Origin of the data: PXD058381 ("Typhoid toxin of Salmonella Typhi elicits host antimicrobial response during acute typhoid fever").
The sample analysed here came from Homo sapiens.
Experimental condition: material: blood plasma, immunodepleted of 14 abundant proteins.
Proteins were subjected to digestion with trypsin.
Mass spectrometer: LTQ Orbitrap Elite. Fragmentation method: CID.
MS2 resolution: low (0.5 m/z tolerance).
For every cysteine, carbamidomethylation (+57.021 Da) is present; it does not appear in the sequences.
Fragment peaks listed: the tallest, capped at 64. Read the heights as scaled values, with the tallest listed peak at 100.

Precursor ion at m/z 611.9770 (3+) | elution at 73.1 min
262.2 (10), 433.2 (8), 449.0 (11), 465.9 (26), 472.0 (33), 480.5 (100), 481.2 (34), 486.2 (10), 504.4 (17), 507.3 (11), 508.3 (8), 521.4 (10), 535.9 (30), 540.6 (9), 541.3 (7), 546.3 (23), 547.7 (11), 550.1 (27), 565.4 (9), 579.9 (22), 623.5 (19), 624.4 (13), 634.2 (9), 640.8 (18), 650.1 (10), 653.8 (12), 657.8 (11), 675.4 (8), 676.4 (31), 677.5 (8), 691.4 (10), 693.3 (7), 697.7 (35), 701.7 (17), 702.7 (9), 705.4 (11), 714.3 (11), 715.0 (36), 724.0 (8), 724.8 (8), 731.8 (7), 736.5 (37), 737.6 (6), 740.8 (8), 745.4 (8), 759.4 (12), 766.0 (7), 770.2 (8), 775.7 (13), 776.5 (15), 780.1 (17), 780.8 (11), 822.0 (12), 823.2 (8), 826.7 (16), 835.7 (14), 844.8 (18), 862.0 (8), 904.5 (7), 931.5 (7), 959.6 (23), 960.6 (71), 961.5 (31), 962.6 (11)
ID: (fo)-LGPHAGDVEGHLSFLEK (prob. 0.85); other (prob. 0.15)
Mods: formylation on the N-terminus
Bond coverage: 11 of 16
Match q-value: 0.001
From protein: Apolipoprotein A-IV (APOA4, P06727)
Precursor neutral mass: 1832.909 Da
Peak labels: [(623.5, "y5"), (736.5, "y6"), (465.9, "y8(2+)"), (579.9, "y10(2+)"), (701.7, "y13(2+)"), (770.2, "y14(2+)"), (433.2, "b4"), (504.4, "b5"), (676.4, "b7"), (904.5, "b9"), (481.2, "b10(2+)"), (550.1, "b11(2+)"), (650.1, "b13(2+)"), (780.1, "b15(2+)"), (844.8, "b16(2+)"), (677.5, "b7 isotope"), (737.6, "y6 isotope")]